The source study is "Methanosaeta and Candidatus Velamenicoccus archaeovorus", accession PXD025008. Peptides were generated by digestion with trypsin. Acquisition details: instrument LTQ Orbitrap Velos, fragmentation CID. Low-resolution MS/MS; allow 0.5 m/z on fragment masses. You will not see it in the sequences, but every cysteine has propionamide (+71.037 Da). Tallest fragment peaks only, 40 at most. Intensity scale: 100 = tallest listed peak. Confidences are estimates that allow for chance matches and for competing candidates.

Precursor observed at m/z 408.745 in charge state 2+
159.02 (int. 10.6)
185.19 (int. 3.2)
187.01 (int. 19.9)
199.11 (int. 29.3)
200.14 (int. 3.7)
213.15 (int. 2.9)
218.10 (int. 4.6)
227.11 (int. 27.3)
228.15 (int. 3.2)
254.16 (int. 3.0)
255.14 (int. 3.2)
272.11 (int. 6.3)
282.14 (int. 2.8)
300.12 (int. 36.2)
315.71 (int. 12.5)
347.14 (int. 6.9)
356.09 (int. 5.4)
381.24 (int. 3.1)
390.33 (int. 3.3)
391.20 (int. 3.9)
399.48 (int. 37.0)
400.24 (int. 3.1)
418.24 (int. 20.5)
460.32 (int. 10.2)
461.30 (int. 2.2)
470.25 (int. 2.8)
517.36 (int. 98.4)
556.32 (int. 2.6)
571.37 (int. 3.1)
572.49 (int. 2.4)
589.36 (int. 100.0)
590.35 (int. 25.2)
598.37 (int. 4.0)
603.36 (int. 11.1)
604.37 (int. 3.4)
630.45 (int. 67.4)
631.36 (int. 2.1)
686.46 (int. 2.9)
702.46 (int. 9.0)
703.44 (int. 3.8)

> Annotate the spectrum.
{"347.14": "y_3 +SLK", "418.24": "y_4 +A", "517.36": "y_5 +V", "630.45": "y_6 +I", "315.71": "y_6++", "187.01": "b_2 +DA", "300.12": "b_3 +I", "470.25": "b_5 +VA", "282.14": "b_3-H2O", "381.24": "b_4-H2O", "159.02": "a_2", "272.11": "a_3", "399.48": "p-H2O++", "631.36": "y_6 M+1"}

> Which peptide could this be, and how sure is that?
DAIVASLK [99%]

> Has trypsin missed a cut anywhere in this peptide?
Zero missed sites.

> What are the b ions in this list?
b2, b3 and b5.

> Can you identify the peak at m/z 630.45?
What appears at m/z 630.45 is y_6, namely the last 6 residues (IVASLK), charge 1+.

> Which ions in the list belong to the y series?
y3, y4, y5 and y6.